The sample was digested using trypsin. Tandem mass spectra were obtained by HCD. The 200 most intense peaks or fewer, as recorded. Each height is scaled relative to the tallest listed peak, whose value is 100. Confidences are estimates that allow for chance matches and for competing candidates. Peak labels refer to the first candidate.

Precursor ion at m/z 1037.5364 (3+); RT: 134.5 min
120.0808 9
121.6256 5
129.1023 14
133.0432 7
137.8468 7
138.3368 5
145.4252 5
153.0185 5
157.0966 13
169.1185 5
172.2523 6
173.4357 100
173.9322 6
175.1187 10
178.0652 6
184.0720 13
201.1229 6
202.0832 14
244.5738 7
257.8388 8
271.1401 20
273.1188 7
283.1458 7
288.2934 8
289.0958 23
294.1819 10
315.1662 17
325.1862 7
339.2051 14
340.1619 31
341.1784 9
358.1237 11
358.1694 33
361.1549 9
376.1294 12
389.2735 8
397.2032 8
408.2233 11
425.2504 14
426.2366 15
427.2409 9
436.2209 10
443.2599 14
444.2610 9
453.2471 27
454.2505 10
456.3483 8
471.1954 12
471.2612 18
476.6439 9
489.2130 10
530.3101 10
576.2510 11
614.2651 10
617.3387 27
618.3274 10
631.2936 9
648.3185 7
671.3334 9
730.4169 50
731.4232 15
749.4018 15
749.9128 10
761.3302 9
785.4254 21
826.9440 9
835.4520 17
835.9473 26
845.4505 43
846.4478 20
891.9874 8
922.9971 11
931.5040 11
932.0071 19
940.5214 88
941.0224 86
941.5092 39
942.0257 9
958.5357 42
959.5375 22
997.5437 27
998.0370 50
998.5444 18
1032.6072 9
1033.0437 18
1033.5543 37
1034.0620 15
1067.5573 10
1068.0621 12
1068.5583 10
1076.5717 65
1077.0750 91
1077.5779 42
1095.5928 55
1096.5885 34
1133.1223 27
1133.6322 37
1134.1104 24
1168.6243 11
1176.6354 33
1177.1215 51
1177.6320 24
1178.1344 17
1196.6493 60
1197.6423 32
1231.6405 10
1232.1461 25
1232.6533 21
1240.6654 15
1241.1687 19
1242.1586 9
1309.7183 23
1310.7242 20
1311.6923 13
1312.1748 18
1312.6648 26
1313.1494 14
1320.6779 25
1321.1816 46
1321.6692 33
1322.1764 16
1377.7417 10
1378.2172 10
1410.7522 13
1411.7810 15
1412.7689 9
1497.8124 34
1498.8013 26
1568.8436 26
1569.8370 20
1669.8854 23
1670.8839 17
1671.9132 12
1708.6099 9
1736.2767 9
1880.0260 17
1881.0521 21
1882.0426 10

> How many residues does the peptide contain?
30 amino acid residues.

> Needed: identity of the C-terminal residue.
R, that is, arginine.

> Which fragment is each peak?
129.1023 a2, 133.0432 imm. C(cam), 157.0966 b2, 175.1187 y1, 184.0720 NS-H2O internal, 201.1229 SL internal, 202.0832 NS internal, 271.1401 b3, 273.1188 SAN internal, 289.0958 C(cam)Q internal, 315.1662 NSL internal, 325.1862 NPL internal, 340.1619 b4-H2O, 358.1694 b4, 361.1549 SLC(cam) internal, 376.1294 C(cam)QS internal, 426.2366 NPLT internal, 443.2599 a5, 453.2471 b5-H2O, 454.2505 b5-H2O 13C, 471.2612 b5, 489.2130 SLC(cam)Q internal, 530.3101 y5, 614.2651 b6-NH3, 617.3387 y6, 631.2936 b6, 730.4169 y7, 731.4232 y7 13C, 749.4018 y14 2+, 826.9440 y16-NH3 2+, 835.4520 y16 2+, 835.9473 y16 2+ 13C, 845.4505 y8, 846.4478 y8 13C, 891.9874 y17 2+, 931.5040 y18-H2O 2+, 932.0071 y18-NH3 2+, 940.5214 y18 2+, 941.0224 y18 2+ 13C, 941.5092 y9-NH3, 958.5357 y9, 959.5375 y9 13C, 997.5437 y19 2+, 998.0370 y19 2+ 13C, 998.5444 y19 2+ 13C2, 1033.0437 y20 2+, 1033.5543 y20 2+ 13C, 1034.0620 y20 2+ 13C2, 1067.5573 y21-H2O 2+, 1068.0621 y21-H2O 2+ 13C, 1068.5583 y21-H2O 2+ 13C2, 1076.5717 y21 2+, 1077.0750 y21 2+ 13C, 1077.5779 y21 2+ 13C2, 1095.5928 y10, 1096.5885 y10 13C, 1133.1223 y22 2+, 1133.6322 y22 2+ 13C, 1176.6354 y23 2+, 1196.6493 y11, 1197.6423 y11 13C, 1231.6405 y24-H2O 2+, 1232.1461 y24-NH3 2+, 1232.6533 y24-NH3 2+ 13C, 1240.6654 y24 2+, 1241.1687 y24 2+ 13C, 1309.7183 y12, 1310.7242 y12 13C, 1311.6923 y25-H2O 2+, 1312.1748 y25-NH3 2+, 1320.6779 y25 2+, 1321.1816 y25 2+ 13C, 1410.7522 y13, 1497.8124 y14, 1568.8436 y15, 1569.8370 y15 13C, 1669.8854 y16, 1670.8839 y16 13C, 1880.0260 y18

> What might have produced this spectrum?
GVNSLC(cam)QSLSANPLTASTLTHLDLSGNALR (99%)

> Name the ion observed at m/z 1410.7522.
The peak at m/z 1410.7522 comes from y13, that is, the last 13 residues (TLTHLDLSGNALR), charge 1+.